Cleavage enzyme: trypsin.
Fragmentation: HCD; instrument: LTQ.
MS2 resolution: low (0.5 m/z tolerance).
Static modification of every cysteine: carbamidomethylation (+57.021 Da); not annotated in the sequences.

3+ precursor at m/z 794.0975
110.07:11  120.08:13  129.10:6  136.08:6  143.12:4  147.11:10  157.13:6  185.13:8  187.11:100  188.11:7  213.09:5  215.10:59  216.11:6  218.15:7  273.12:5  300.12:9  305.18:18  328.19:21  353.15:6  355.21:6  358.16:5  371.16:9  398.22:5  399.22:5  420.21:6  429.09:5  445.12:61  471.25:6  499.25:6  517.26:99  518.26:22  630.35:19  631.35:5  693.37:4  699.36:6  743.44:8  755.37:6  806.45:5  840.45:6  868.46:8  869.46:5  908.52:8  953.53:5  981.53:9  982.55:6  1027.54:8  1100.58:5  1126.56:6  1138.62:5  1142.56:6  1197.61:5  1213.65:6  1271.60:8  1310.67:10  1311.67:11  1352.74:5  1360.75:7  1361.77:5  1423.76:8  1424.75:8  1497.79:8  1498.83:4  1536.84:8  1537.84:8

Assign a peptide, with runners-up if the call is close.
KSVSYMVSKEGGGNISVIVLGGAK
Conf.: 90%

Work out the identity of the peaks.
mz,ion
147.11,y1
218.15,y2
110.07,y2²⁺
445.12,y5
908.52,y19²⁺
1126.56,y23²⁺
398.22,b7²⁺
1310.67,b13
1424.75,b14
1537.84,b15
129.10,y1-H2O
1352.74,y15-H2O
981.53,y20-NH3²⁺ or y20-H2O²⁺
136.08,imm(Y)

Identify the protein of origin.
2-acylglycerol O-acyltransferase 1 (MOGAT1, Q96PD6), residues 167 to 190.

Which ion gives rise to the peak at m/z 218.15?
mz=218.15; ion=y2; description=the last 2 residues (AK), charge 1+

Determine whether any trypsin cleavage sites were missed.
2 altogether: after K1 and K9.

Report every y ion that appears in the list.
y1, y2, y5, y19 and y23.